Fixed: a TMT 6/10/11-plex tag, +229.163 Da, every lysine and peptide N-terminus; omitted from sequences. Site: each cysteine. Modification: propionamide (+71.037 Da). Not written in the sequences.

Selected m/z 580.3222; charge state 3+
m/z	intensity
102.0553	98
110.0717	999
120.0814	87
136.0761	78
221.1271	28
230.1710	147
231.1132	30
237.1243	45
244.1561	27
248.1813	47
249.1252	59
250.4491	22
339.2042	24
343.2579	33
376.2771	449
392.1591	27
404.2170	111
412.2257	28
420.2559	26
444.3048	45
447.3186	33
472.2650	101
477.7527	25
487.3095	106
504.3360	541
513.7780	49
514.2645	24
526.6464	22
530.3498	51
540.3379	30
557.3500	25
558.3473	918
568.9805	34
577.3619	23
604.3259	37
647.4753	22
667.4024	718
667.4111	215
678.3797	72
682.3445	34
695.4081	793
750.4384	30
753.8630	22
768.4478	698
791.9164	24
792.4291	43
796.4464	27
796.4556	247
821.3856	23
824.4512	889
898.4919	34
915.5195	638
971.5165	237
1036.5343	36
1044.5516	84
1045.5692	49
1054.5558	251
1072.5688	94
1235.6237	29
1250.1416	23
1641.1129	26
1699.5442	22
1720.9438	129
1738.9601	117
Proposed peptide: LTNHEFTYQK [very strong, 99%]
Share of listed intensity explained: 91%
Cleavages seen: 9 of 9
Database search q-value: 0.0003
Fragment matches:
  102.0553 imm. E
  110.0717 imm. H
  120.0814 imm. F
  136.0761 imm. Y
  221.1271 internal FT-CO
  230.1710 intact tag
  231.1132 internal FT-H2O
  244.1561 y2-NH3++
  249.1252 internal FT
  339.2042 b4-H2O++
  343.2579 b1
  376.2771 y1
  404.2170 b5-NH3++
  444.3048 b2
  477.7527 b6-NH3++
  487.3095 y2-NH3
  504.3360 y2
  513.7780 y6-H2O++
  514.2645 y6-NH3++
  530.3498 a3
  540.3379 b3-H2O
  558.3473 b3
  667.4024 y3
  667.4111 a4
  678.3797 b4-NH3
  682.3445 b9++
  695.4081 b4
  750.4384 y4-H2O
  768.4478 y4
  796.4556 a5
  824.4512 b5
  898.4919 y5-NH3
  915.5195 y5
  971.5165 b6
  1044.5516 y6
  1054.5558 b7-H2O
  1072.5688 b7
  1235.6237 b8
  1738.9601 p

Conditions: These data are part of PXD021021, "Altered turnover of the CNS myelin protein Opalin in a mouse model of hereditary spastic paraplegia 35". Species of origin: Mus musculus. The study asks how loss of fatty acid 2-hydroxylase (FA2H), the cause of spastic paraplegia 35, changes the protein make-up of central nervous system myelin. Brain myelin from wild-type and FA2H knockout mice aged 6, 13 and 17 months was compared by TMT-labelled quantitative proteomics. The sample: material: brain myelin; mixed conditions: wild type and FA2H knockout at 6, 13 and 17 months. Digest: trypsin. MS used: LTQ Orbitrap Velos. Fragment peaks have been charge-reduced to 1+ wherever their charge could be determined.